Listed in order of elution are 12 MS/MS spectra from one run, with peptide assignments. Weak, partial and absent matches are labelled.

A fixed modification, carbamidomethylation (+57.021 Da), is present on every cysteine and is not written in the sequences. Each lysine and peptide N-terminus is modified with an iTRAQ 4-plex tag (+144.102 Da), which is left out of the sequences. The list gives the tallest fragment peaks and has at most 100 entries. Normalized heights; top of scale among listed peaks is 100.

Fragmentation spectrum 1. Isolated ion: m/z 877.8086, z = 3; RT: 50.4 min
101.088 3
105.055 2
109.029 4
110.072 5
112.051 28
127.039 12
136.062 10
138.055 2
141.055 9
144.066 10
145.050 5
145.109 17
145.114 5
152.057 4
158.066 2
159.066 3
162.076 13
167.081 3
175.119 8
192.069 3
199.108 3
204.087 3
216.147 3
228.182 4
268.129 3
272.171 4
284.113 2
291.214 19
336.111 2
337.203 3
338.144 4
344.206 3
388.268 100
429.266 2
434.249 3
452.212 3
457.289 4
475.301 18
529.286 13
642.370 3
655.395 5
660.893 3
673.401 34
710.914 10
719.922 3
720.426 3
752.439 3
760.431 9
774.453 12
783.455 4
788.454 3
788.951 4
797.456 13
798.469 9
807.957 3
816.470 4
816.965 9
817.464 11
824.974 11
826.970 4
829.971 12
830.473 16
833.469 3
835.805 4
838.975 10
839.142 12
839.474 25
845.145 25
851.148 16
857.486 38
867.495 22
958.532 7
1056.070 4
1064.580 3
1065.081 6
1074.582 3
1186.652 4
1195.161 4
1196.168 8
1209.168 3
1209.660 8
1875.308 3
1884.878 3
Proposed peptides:
- AQGQIRS(ph)PTKTHTPSPTSPK	95%
Peak assignments: 291.214 is y1, 388.268 is y2, 475.301 is y3, 673.401 is y5, 337.203 is y5(2+), 760.431 is y6, 857.486 is y7, 958.532 is y8, 216.147 is b1, 344.206 is b2, 529.286 is b4, 642.370 is b5, 798.469 is b6, 457.289 is y3-18, 655.395 is y5-18, 839.474 is y7-18, 824.974 is y13-18(2+), 867.495 is b7-98, 434.249 is b7-98(2+), 719.922 is b11-98(2+), 788.454 is b12-98(2+), 838.975 is b13-98(2+), 845.145 is parent-98(3+), 199.108 is int PT, 110.072 is immonium H, 145.109 is whole tag, 720.426 is b11-98(2+) M+1, 788.951 is b12-98(2+) M+1

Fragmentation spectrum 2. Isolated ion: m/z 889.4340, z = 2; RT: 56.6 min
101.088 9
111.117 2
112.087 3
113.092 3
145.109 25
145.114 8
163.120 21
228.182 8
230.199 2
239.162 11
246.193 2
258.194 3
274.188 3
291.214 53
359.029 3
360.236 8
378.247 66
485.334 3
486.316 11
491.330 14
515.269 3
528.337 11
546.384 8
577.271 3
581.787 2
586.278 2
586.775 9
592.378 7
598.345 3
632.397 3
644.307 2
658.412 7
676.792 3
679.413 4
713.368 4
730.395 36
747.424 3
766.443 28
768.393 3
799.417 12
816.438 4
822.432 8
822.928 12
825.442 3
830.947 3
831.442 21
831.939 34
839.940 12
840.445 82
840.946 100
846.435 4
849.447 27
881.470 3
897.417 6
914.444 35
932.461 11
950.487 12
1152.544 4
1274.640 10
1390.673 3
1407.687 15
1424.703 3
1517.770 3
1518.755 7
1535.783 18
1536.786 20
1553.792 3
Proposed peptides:
- LNRSDS(ph)DSSTLSK	99%
Peak assignments: 291.214 is y1, 378.247 is y2, 491.330 is y3, 592.378 is y4, 679.413 is y5, 766.443 is y6, 881.470 is y7, 258.194 is b1, 528.337 is b3, 730.395 is b5, 274.188 is y1-17, 360.236 is y2-18, 950.487 is y8-98, 1152.544 is y10-98, 598.345 is b4-17, 713.368 is b5-17, 799.417 is b6-98, 914.444 is b7-98, 230.199 is a1, 840.445 is parent-98(2+), 112.087 is immonium R-17, 145.109 is whole tag, 840.946 is parent-98(2+) M+1

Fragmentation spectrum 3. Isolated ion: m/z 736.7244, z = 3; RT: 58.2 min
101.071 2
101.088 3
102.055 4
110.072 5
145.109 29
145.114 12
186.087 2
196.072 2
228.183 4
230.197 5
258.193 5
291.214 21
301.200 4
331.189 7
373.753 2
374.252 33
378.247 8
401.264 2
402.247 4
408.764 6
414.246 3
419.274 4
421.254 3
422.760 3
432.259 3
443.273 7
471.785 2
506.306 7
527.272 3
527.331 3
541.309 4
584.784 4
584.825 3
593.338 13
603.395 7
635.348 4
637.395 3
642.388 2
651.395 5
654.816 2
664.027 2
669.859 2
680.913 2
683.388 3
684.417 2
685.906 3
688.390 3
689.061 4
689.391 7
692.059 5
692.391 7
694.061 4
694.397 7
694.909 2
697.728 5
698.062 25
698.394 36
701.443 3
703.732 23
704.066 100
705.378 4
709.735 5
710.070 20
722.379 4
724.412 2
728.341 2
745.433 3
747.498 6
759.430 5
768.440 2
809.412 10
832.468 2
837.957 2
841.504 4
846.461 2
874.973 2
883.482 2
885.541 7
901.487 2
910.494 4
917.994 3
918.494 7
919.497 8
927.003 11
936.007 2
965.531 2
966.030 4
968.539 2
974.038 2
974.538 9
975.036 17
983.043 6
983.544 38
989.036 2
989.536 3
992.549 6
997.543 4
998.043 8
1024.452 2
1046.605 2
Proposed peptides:
- LSSLRAS(ph)TSKSESSQK	98%
Peak assignments: 291.214 is y1, 419.274 is y2, 506.306 is y3, 593.338 is y4, 722.379 is y5, 809.412 is y6, 541.309 is y7(2+), 584.825 is y8(2+), 635.348 is y9(2+), 258.193 is b1, 432.259 is b3, 701.443 is b5, 401.264 is y2-18, 402.247 is y2-17, 669.859 is y10-98(2+), 705.378 is y11-98(2+), 883.482 is y14-98(2+), 927.003 is y15-98(2+), 414.246 is b3-18, 527.331 is b4-18, 684.417 is b5-17, 841.504 is b7-98, 421.254 is b7-98(2+), 651.395 is b10-98(2+), 694.909 is b11-98(2+), 759.430 is b12-98(2+), 846.461 is b14-98(2+), 910.494 is b15-98(2+), 230.197 is a1, 704.066 is parent-98(3+), 101.071 is immonium Q, 102.055 is immonium E, 145.109 is whole tag

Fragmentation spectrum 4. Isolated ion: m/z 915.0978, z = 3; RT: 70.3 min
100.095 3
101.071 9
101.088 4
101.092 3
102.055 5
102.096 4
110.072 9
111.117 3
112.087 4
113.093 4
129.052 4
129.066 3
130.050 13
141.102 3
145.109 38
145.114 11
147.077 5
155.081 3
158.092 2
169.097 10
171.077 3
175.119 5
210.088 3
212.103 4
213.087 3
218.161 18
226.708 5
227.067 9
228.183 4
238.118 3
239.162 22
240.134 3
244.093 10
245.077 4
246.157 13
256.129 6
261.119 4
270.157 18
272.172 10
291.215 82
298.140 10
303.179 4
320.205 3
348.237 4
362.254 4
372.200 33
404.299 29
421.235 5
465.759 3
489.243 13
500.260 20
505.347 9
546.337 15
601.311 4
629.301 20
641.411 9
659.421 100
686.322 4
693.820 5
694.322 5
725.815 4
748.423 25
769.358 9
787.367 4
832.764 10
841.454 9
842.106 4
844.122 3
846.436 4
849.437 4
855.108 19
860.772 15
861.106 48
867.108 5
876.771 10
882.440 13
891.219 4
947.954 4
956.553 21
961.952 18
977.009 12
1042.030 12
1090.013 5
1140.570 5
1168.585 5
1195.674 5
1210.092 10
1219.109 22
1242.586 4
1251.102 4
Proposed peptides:
- TGS(ph)QEGTSM(ox)EGSRPAAPAEPGTLK	99%
Peak assignments: 291.215 is y1, 404.299 is y2, 505.347 is y3, 659.421 is y5, 956.553 is y8, 1195.674 is y11, 748.423 is y14(2+), 246.157 is b1, 303.179 is b2, 641.411 is y5-18, 372.200 is b3-98, 500.260 is b4-98, 629.301 is b5-98, 686.322 is b6-98, 787.367 is b7-98, 725.815 is b13-98(2+), 218.161 is a1, 882.440 is parent-98(3+), 141.102 is int PA-28, 155.081 is int PG, 169.097 is int PA, 238.118 is int PGT-18, 240.134 is int PAA, 256.129 is int PGT, 298.140 is int PAE, 101.071 is immonium Q, 102.055 is immonium E, 112.087 is immonium R-17, 145.109 is whole tag

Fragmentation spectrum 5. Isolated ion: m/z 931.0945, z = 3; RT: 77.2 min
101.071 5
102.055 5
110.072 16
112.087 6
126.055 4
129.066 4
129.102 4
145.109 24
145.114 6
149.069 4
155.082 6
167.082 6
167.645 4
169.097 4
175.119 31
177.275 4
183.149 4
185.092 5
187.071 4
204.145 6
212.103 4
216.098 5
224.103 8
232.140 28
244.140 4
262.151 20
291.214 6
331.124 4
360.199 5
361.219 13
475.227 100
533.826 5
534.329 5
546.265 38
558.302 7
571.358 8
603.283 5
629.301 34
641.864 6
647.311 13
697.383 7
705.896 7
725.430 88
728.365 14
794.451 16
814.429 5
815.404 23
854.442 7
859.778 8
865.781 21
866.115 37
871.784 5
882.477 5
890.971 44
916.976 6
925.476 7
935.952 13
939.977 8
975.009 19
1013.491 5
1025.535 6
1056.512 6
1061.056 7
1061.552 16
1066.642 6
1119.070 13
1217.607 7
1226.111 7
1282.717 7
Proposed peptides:
- SQDATVS(ph)PGSEQSEKS(ph)PGPIVSR	98%
Peak assignments: 175.119 is y1, 262.151 is y2, 361.219 is y3, 571.358 is y5, 725.430 is y7, 232.140 is b1, 360.199 is b2, 475.227 is b3, 546.265 is b4, 647.311 is b5, 244.140 is y2-18, 794.451 is y8-98, 1066.642 is y9-98, 533.826 is y9-98(2+), 1282.717 is y11-98, 641.864 is y11-98(2+), 705.896 is y12-98(2+), 890.971 is y16-98(2+), 629.301 is b5-18, 728.365 is b6-18, 815.404 is b7-98, 1056.512 is b10-98, 204.145 is a1, 155.082 is int PG, 187.071 is int DA, 216.098 is int QS, 101.071 is immonium Q, 102.055 is immonium E, 112.087 is immonium R-17, 145.109 is whole tag, 534.329 is y9-98(2+) M+1

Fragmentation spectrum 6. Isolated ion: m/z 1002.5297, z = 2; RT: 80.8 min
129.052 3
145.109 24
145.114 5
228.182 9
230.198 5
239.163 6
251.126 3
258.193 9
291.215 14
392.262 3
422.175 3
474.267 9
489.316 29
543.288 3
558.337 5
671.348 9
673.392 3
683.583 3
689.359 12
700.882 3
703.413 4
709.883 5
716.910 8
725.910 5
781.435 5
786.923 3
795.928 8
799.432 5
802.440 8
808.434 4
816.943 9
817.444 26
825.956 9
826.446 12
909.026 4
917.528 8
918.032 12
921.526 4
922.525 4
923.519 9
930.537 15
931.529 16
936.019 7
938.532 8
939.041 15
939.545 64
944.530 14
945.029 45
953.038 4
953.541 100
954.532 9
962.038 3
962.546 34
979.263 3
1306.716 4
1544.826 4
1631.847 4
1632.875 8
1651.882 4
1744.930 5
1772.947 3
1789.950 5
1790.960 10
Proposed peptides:
- LSESQLSFRRS(ph)PTK	70%
- LSESQLS(ph)FRRSPTK	30%
Same sequence; the site is what is uncertain.
Peak assignments (top candidate): 291.215 is y1, 392.262 is y2, 489.316 is y3, 258.193 is b1, 474.267 is b3, 689.359 is b5, 802.440 is b6, 558.337 is y4-98, 673.392 is y10-98(2+), 716.910 is y11-98(2+), 781.435 is y12-98(2+), 543.288 is b4-18, 671.348 is b5-18, 808.434 is b13-98(2+), 230.198 is a1, 953.541 is parent-98(2+), 145.109 is whole tag

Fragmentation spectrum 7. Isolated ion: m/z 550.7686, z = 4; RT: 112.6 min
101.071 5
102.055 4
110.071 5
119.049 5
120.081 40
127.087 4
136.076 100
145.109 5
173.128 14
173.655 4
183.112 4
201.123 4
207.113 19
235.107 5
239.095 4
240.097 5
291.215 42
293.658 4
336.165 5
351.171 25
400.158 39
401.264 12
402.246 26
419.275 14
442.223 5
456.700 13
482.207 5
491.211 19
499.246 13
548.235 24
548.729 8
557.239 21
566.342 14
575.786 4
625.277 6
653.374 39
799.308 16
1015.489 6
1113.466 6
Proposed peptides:
- RSS(ph)EDLSNYASISFQK	55%
- RS(ph)SEDLSNYASISFQK	45%
Same sequence; the site is what is uncertain.
Peak assignments (top candidate): 291.215 is y1, 419.275 is y2, 566.342 is y3, 653.374 is y4, 799.308 is b5, 400.158 is b5(2+), 456.700 is b6(2+), 1113.466 is b8, 557.239 is b8(2+), 401.264 is y2-18, 402.246 is y2-17, 293.658 is b4-98(2+), 351.171 is b5-98(2+), 491.211 is b7-18(2+), 1015.489 is b8-98, 548.235 is b8-18(2+), 548.729 is b8-17(2+), 173.128 is int LS-28, 183.112 is int LS-18, 201.123 is int LS, 207.113 is int YA-28, 235.107 is int YA, 101.071 is immonium Q, 102.055 is immonium E, 120.081 is immonium F, 136.076 is immonium Y, 145.109 is whole tag

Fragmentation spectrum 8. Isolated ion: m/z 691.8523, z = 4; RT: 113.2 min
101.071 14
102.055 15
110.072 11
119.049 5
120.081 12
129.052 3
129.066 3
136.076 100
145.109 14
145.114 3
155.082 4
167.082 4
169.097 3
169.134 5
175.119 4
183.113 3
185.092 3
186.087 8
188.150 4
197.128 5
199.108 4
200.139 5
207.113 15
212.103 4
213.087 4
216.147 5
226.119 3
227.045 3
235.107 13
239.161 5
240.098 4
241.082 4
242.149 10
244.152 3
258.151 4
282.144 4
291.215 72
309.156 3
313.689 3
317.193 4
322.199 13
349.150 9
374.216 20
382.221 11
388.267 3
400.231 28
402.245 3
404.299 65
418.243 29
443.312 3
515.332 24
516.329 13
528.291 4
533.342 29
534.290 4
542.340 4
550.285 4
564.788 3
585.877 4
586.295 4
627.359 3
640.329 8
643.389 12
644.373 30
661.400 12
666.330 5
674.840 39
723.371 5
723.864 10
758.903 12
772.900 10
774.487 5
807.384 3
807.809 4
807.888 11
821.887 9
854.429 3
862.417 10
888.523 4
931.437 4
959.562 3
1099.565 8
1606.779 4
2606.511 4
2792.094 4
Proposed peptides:
- ATTPPNQGRPDS(ph)PVYANLQELK	99%
Peak assignments: 291.215 is y1, 404.299 is y2, 533.342 is y3, 661.400 is y4, 774.487 is y5, 888.523 is y6, 959.562 is y7, 216.147 is b1, 317.193 is b2, 418.243 is b3, 534.290 is b9(2+), 640.329 is b11(2+), 821.887 is b14(2+), 515.332 is y3-18, 643.389 is y4-18, 644.373 is y4-17, 322.199 is y4-18(2+), 400.231 is b3-18, 674.840 is b12-98(2+), 723.371 is b13-98(2+), 772.900 is b14-98(2+), 854.429 is b15-98(2+), 188.150 is a1, 169.134 is int PV-28, 185.092 is int PD-28, 186.087 is int QG, 197.128 is int PV, 199.108 is int TP, 207.113 is int YA-28, 212.103 is int PN, 213.087 is int PD, 235.107 is int YA, 242.149 is int LQ, 309.156 is int PPN, 349.150 is int YAN, 101.071 is immonium Q, 102.055 is immonium E, 136.076 is immonium Y, 145.109 is whole tag

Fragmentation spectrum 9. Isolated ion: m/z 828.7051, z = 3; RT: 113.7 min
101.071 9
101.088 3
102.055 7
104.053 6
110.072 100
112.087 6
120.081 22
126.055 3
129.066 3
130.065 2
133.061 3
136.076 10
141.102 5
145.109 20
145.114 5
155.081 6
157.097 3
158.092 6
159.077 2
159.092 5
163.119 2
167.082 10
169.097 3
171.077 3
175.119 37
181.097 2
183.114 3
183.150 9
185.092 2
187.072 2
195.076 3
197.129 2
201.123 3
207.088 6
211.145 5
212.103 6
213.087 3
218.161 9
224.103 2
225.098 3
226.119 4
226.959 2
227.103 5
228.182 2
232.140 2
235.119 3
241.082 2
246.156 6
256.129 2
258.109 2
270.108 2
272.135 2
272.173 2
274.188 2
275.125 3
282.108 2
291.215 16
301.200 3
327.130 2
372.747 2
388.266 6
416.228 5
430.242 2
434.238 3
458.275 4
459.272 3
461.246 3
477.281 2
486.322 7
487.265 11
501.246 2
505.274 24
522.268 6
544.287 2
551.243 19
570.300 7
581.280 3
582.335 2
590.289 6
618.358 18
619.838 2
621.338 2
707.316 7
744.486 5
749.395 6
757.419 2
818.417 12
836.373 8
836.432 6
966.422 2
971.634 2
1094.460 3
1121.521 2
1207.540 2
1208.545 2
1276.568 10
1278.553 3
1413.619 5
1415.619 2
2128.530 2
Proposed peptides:
- TSTAIMSHHS(ph)LEEGLDMMNR	90%
Peak assignments: 175.119 is y1, 551.243 is y4, 836.373 is y7, 1094.460 is y9, 1207.540 is y10, 246.156 is b1, 434.238 is b3, 505.274 is b4, 618.358 is b5, 749.395 is b6, 836.432 is b7, 158.092 is y1-17, 272.135 is y2-17, 1276.568 is y11-98, 1413.619 is y12-98, 707.316 is y12-98(2+), 416.228 is b3-18, 487.265 is b4-18, 818.417 is b7-18, 590.289 is b10-98(2+), 218.161 is a1, 477.281 is a4, 159.077 is int EG-28, 187.072 is int EG, 207.088 is int SH-18, 225.098 is int SH, 275.125 is int HH, 102.055 is immonium E, 104.053 is immonium M, 110.072 is immonium H, 112.087 is immonium R-17, 145.109 is whole tag, 1208.545 is y10 M+1

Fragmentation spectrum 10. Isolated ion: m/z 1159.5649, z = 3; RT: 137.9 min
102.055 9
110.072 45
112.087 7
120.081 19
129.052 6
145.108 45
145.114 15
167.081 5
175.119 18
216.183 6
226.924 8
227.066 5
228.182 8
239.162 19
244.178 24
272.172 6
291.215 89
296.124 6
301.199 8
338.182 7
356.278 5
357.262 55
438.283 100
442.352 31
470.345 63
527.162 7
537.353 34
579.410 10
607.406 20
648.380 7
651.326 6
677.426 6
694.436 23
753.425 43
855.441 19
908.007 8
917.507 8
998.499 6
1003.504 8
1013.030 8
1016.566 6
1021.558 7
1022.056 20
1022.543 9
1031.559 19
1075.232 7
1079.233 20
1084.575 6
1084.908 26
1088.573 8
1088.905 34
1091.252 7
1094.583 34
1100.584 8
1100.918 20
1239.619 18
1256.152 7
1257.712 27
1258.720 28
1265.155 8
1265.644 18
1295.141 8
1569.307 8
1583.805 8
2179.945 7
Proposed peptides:
- VLLHSPGRPSS(ph)PRFS(ph)SLDLEEDSEVFK	35%
- VLLHSPGRPSS(ph)PRFSS(ph)LDLEEDSEVFK	20%
- VLLHS(ph)PGRPSS(ph)PRFSSLDLEEDSEVFK	10%
- VLLHSPGRPS(ph)S(ph)PRFSSLDLEEDSEVFK	10%
Same sequence; the site is what is uncertain.
Peak assignments (top candidate): 291.215 is y1, 438.283 is y2, 537.353 is y3, 753.425 is y5, 1239.619 is y9, 244.178 is b1, 357.262 is b2, 470.345 is b3, 607.406 is b4, 694.436 is b5, 648.380 is y4-18, 1257.712 is b11-98, 1013.030 is b17-98(2+), 216.183 is a1, 442.352 is a3, 579.410 is a4, 338.182 is int LHS, 102.055 is immonium E, 110.072 is immonium H, 112.087 is immonium R-17, 120.081 is immonium F, 145.108 is whole tag, 1258.720 is b11-98 M+1

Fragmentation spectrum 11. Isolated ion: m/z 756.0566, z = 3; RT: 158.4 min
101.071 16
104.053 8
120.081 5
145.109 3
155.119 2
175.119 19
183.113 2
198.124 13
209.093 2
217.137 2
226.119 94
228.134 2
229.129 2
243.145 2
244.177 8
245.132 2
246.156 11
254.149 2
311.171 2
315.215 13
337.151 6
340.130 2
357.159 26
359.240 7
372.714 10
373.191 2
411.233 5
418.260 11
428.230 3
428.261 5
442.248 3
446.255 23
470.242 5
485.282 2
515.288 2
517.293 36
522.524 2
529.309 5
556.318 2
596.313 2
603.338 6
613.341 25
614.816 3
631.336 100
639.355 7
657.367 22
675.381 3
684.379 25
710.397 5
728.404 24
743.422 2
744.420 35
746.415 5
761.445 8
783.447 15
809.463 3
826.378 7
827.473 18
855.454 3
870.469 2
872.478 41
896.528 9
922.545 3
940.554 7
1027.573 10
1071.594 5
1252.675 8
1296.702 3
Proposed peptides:
- VAMANIQPQMLVAGATS(ph)IAR	90%
- VAMANIQPQMLVAGAT(ph)SIAR	5%
Same sequence; the site is what is uncertain.
Peak assignments (top candidate): 175.119 is y1, 246.156 is y2, 359.240 is y3, 826.378 is y8, 244.177 is b1, 315.215 is b2, 446.255 is b3, 517.293 is b4, 631.336 is b5, 744.420 is b6, 872.478 is b7, 229.129 is y2-17, 428.261 is y4-98, 529.309 is y5-98, 657.367 is y7-98, 728.404 is y8-98, 827.473 is y9-98, 940.554 is y10-98, 1071.594 is y11-98, 1296.702 is y13-98, 855.454 is b7-17, 418.260 is a3, 603.338 is a5, 198.124 is int QP-28, 217.137 is int ML-28, 226.119 is int QP, 228.134 is int NI, 245.132 is int ML, 357.159 is int PQM, 373.191 is int QML, 470.242 is int PQML, 101.071 is immonium Q, 104.053 is immonium M, 145.109 is whole tag

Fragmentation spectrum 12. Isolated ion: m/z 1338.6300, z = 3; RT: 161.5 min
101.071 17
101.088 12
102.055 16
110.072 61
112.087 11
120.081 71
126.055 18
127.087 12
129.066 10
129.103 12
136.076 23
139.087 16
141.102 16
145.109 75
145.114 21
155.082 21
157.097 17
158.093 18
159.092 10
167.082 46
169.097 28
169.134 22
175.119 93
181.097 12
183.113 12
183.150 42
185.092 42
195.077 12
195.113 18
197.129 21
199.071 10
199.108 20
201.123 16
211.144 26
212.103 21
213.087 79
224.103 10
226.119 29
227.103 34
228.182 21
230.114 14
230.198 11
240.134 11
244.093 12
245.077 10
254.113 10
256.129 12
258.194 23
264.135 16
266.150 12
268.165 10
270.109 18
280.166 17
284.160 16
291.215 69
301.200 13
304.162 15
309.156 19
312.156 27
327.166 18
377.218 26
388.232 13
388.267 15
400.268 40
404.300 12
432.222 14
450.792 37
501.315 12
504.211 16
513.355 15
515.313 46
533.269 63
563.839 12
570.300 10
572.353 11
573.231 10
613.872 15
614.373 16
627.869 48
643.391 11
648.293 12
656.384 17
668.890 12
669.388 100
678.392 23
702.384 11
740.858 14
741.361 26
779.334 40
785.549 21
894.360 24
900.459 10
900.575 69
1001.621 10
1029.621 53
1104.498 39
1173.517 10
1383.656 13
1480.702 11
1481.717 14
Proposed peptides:
- LAALKDEPQTVPDVPSFGDS(ph)PPLS(ph)PIDMDTQER	60%
- LAALKDEPQT(ph)VPDVPSFGDSPPLS(ph)PIDMDTQER	25%
- LAALKDEPQTVPDVPS(ph)FGDSPPLS(ph)PIDMDTQER	10%
Same sequence; the site is what is uncertain.
Peak assignments (top candidate): 175.119 is y1, 304.162 is y2, 432.222 is y3, 533.269 is y4, 648.293 is y5, 779.334 is y6, 894.360 is y7, 1104.498 is y9, 258.194 is b1, 400.268 is b3, 513.355 is b4, 785.549 is b5, 900.575 is b6, 450.792 is b6(2+), 1029.621 is b7, 515.313 is b7(2+), 563.839 is b8(2+), 627.869 is b9(2+), 678.392 is b10(2+), 158.093 is y1-17, 1173.517 is y10-98, 1383.656 is y12-98, 1480.702 is y13-98, 740.858 is y13-98(2+), 669.388 is b10-18(2+), 230.198 is a1, 1001.621 is a7, 266.150 is int VPS-18, 284.160 is int VPS, 309.156 is int PQT-18, 312.156 is int VPD, 327.166 is int PQT, 501.315 is int LKD, 504.211 is int PSFGD, 572.353 is int ALKD, 101.071 is immonium Q, 102.055 is immonium E, 112.087 is immonium R-17, 120.081 is immonium F, 145.109 is whole tag, 1481.717 is y13-98 M+1

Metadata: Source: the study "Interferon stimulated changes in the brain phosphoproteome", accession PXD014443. Biological source: Mus musculus. Sample details: material: primary astrocytes; extract: singly phosphorylated peptides; fraction: 2. Digestion enzyme: trypsin. The experiment used Q Exactive as its mass spectrometer.